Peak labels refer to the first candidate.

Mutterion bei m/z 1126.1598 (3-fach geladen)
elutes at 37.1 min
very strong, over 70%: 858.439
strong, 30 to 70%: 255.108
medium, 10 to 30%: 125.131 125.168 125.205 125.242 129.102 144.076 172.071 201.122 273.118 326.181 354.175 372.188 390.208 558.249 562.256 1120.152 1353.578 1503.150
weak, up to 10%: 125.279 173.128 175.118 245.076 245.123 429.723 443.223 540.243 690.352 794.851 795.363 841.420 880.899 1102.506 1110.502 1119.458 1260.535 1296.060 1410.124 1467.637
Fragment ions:
175.118	y1 +R
390.208	y3 +QS
562.256	y5 +GD
690.352	y6 +K
858.439	y8 +PA
429.723	y8++
1102.506	y10 +ED
880.899	y17++
1296.060	y24++
1353.578	y25++ +D
1410.124	y26++ +L
1467.637	y27++ +D
1503.150	y28++ +A
172.071	b2 +[Carbamidomethyl]-GG
273.118	b3 +T
372.188	b4 +V
443.223	b5 +A
558.249	b6 +D
841.420	y8-NH3
255.108	b3-H2O
354.175	b4-H2O
540.243	b6-H2O
144.076	a2
245.123	a3
1120.152	precursor-H2O+++
173.128	internal-TV-CO
201.122	internal-TV
245.076	internal-DE
What it could be:
  [Carbamidomethyl]-GGTVADLDEQDEETVTAGGKEDEDPAKGDQSR | weak, 40%
  another sequence or form | weak, 60%
Measured neutral mass: 3375.458 Da

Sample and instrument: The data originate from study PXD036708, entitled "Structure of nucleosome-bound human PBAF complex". The sample under study is from Homo sapiens. Recorded for this sample: strain: Expi293F; material: purified recombinant PBAF complex bound to acetylated nucleosome; treatment: DSS cross-linking with ADP-BeF3. Cleavage enzyme: trypsin. Fragmentation: HCD; instrument: Q Exactive.